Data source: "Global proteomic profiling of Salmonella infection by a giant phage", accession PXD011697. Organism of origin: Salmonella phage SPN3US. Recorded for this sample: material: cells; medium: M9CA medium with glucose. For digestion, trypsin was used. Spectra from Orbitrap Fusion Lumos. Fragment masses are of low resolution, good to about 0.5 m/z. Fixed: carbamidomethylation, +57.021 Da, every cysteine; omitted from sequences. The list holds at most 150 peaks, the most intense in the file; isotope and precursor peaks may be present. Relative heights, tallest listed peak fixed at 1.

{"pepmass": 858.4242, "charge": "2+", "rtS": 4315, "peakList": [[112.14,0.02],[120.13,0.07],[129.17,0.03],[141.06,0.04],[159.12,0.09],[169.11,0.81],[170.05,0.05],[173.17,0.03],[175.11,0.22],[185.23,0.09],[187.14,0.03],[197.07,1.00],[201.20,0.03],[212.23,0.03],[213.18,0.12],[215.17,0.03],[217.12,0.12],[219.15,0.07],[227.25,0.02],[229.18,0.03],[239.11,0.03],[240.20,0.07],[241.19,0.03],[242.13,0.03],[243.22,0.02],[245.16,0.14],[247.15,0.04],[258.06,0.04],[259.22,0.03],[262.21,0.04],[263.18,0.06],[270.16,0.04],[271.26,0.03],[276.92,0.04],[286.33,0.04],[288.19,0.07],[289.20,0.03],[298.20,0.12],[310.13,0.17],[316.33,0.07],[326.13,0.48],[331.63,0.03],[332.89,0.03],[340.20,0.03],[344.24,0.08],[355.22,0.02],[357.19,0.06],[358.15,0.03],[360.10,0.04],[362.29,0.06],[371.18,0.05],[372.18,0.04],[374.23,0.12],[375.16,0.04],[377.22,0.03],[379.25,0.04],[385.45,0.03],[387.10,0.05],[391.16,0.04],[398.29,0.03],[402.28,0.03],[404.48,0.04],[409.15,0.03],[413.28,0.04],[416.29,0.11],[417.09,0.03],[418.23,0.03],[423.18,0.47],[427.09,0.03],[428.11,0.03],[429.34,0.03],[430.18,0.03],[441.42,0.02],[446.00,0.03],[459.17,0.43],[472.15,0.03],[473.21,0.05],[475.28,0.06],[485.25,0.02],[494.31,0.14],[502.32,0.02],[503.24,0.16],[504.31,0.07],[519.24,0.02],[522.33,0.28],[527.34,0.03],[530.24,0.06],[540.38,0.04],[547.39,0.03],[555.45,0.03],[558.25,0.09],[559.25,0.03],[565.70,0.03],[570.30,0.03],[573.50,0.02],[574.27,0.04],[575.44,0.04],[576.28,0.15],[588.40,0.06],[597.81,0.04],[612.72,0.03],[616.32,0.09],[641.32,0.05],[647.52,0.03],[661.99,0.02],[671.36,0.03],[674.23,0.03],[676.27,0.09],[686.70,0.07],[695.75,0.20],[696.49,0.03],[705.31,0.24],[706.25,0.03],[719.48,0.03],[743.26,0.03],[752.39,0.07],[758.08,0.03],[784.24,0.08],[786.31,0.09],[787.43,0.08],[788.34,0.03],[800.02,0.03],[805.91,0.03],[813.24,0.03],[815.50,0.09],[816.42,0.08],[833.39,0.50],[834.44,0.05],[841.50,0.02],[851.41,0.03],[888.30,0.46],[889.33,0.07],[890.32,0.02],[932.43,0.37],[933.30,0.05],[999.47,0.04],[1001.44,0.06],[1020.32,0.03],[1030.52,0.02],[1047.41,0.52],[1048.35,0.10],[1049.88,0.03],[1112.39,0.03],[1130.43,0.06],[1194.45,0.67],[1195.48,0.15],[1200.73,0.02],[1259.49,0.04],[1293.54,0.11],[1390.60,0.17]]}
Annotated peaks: 175.11 (y1 +R); 288.19 (y2 +I); 416.29 (y3 +Q); 576.28 (y4 +C); 705.31 (y5 +E); 833.39 (y6 +Q); 932.43 (y7 +V); 1047.41 (y8 +D); 1194.45 (y9 +F); 1293.54 (y10 +V); 1390.60 (y11 +P); 695.75 (y11++); 197.07 (b2 +[Delta:H(2)C(2)]-LG); 326.13 (b3 +E); 423.18 (b4 +P); 522.33 (b5 +V); 270.16 (y2-H2O); 558.25 (y4-H2O); 112.14 (a1); 169.11 (a2); 298.20 (a3); 494.31 (a5); 641.32 (a6); 120.13 (imm. F); 706.25 (y5 iso1); 834.44 (y6 iso1); 933.30 (y7 iso1); 1048.35 (y8 iso1); 1195.48 (y9 iso1)
Top candidate: [Delta:H(2)C(2)]-LGEPVFDVQECQIR
Probability: 0.90
Alternative assignments: none close
Theoretical neutral mass: 1714.8349 Da
Backbone bonds with an ion: 12 of 13
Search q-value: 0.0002
Measured neutral mass: 1714.834 Da
Stretches of unproven order: L1-G2